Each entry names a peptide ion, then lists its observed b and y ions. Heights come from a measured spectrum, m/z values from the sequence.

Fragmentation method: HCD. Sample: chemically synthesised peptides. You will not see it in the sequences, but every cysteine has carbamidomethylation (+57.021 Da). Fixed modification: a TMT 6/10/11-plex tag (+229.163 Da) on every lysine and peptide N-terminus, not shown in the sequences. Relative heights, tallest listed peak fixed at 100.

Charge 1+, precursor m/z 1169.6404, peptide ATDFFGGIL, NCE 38
	301.207 ... 20 b1
	402.255 ... 10 b2
	517.282 ... 100 b3
	664.350 ... 22 b4
	811.419 ... 8 b5
	868.440 ... 11 b6
	925.462 ... 14 b7
	1038.546 ... 2 b8

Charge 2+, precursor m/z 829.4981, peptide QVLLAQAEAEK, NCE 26
	358.229 ... 76 b1
	376.276 ... 54 y1
	457.297 ... 82 b2
	505.318 ... 23 y2
	570.381 ... 86 b3
	576.355 ... 49 y3
	683.465 ... 100 b4
	705.398 ... 31 y4
	754.502 ... 57 b5
	776.435 ... 51 y5
	882.561 ... 39 b6
	904.494 ... 57 y6
	953.598 ... 26 b7
	975.531 ... 90 y7
	1082.641 ... 32 b8
	1088.615 ... 54 y8
	1153.678 ... 13 b9
	1201.699 ... 55 y9
	1282.720 ... 24 b10
	1300.767 ... 40 y10

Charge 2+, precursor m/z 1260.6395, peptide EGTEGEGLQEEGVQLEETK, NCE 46
	359.213 ... 100 b1
	376.276 ... 68 y1
	416.234 ... 61 b2
	477.323 ... 53 y2
	517.282 ... 56 b3
	606.366 ... 24 y3
	646.325 ... 67 b4
	703.346 ... 43 b5
	735.409 ... 18 y4
	832.389 ... 54 b6
	848.493 ... 10 y5
	889.410 ... 67 b7
	976.551 ... 5 y6
	1002.494 ... 24 b8
	1130.553 ... 10 b9
	1259.595 ... 6 b10